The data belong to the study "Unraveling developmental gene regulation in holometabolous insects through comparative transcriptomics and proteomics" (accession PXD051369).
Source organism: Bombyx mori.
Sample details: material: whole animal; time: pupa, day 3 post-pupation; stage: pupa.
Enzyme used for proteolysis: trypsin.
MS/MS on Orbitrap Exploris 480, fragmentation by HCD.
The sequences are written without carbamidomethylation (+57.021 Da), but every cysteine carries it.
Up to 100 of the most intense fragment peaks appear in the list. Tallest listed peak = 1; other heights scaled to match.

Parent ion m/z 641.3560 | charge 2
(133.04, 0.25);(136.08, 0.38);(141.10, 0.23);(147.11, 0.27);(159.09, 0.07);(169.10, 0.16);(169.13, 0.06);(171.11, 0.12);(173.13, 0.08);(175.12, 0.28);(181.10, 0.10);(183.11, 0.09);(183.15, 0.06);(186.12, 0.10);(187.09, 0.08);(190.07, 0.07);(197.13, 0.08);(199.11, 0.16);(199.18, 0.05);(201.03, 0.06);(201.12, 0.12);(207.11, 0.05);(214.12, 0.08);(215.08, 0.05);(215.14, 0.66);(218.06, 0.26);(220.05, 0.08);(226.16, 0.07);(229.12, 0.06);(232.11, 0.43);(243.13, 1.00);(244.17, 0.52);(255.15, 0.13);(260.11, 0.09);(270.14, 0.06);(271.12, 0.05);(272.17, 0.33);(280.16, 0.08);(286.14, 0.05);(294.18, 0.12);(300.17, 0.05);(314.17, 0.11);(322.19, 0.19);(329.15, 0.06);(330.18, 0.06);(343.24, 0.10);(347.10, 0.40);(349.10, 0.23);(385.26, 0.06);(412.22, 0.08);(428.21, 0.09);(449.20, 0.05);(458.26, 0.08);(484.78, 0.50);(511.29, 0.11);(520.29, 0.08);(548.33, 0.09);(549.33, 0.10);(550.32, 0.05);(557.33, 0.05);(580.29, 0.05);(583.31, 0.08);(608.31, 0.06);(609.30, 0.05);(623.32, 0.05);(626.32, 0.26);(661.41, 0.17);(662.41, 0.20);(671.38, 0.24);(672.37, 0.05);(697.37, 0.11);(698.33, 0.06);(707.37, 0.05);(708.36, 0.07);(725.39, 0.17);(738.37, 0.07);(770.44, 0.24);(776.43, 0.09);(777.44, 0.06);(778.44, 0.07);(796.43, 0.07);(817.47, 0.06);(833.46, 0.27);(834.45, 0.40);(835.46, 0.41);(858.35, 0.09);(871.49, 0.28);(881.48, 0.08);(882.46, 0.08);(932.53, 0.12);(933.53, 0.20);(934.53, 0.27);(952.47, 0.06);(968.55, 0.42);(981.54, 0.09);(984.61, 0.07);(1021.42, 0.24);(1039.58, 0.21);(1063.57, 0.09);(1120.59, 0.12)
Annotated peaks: {"147.11": "y1 +K", "244.17": "y2 +P", "343.24": "y3 +V", "458.26": "y4 +D", "671.38": "y6 +NV", "770.44": "y7 +V", "871.49": "y8 +T", "968.55": "y9 +P", "484.78": "y9++", "1039.58": "y10 +A", "520.29": "y10++", "243.13": "b2 +LE", "314.17": "b3 +A", "725.39": "b7", "226.16": "y2-H2O", "511.29": "y10-H2O++", "707.37": "b7-H2O", "708.36": "b7-NH3", "215.14": "a2", "329.15": "int NVD", "412.22": "int PTVN", "428.21": "int VNVD", "626.32": "int PTVNVD"}
Best candidate: LEAPTVNVDVPK (0.99)
Mods: none
Monoisotopic mass: 1280.6976 Da
Precursor error: -0.1 ppm
Bonds covered: 10 of 11
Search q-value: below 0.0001
Residues the ladder does not order: L1-E2